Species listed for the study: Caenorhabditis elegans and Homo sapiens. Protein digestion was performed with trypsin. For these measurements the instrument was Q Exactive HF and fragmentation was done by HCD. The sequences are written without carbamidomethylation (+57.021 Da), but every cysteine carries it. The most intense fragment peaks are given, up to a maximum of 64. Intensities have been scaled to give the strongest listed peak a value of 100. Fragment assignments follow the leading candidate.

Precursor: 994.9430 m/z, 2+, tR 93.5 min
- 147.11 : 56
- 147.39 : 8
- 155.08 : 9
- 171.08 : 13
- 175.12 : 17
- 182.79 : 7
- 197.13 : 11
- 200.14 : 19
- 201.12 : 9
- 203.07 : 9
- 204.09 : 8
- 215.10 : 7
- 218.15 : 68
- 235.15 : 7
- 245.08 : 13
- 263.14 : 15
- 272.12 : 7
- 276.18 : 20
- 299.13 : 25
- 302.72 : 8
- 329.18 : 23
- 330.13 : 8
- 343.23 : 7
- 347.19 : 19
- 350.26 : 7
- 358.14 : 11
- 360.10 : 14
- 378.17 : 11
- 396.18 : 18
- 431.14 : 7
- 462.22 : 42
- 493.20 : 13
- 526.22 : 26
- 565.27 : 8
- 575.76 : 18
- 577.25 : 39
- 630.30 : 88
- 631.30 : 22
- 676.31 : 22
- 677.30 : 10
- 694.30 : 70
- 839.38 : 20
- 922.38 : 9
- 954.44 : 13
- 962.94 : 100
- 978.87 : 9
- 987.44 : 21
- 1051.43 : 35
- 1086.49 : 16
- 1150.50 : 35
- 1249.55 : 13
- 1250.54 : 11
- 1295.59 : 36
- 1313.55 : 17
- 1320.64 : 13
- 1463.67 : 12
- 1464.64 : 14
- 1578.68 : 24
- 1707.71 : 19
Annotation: {"y1": 147.11, "y2-H2O": 200.14, "y2-NH3": 201.12, "int VD": 215.10, "y2": 218.15, "int VY-CO": 235.15, "int DE": 245.08, "int VY": 263.14, "a2": 276.18, "y3-H2O": 329.18, "y3": 347.19, "int PME": 358.14, "int DDE": 360.10, "int YVD": 378.17, "int DDEA": 431.14, "y4": 462.22, "b8^2+": 526.22, "b9^2+": 575.76, "y5": 577.25, "b5-CH4SO": 630.30, "y6": 676.31, "b5": 694.30, "y7": 839.38, "b7": 922.38, "precursor-CH4SO^2+": 962.94, "b8-CH4SO": 987.44, "b8": 1051.43, "b9": 1150.50, "y11": 1295.59, "b10": 1313.55, "b12-CH4SO": 1463.67}
Proposed peptide: RFM(ox)QDPMEVYVDDEAK [secure, 99%]
Modified residues: oxidation on M3
Molecular formula: C85H129N21O30S2
Monoisotopic mass: 1987.8656 Da
Precursor error: +3.0 ppm
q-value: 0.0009
From protein: Spliceosome RNA helicase DDX39B homolog (hel-1, Q18212)
Protein's organism: Caenorhabditis elegans
Neutral mass: 1987.871 Da
Order taken from the database: R1-D5, P6-M7